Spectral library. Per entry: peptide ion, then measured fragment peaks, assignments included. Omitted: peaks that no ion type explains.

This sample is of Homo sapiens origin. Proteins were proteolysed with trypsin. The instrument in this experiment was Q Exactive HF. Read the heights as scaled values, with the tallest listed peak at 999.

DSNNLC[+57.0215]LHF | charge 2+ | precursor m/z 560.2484
86.097 243 imm. L/I
87.056 458 imm. N
88.040 662 a1
110.072 700 imm. H
120.081 255 imm. F
175.072 439 a2
185.055 158 b2-H2O
203.066 170 b2
285.134 259 y2-H2O
299.097 127 b3-H2O
303.144 999 y2
342.177 116 int. NNL
411.183 263 int. C[+57.0215]LH
414.123 111 b4-NH3
416.230 238 y3
576.261 437 y4
689.345 170 y5
803.380 112 y6
917.435 112 y7
Estimated confidence: very strong, 99%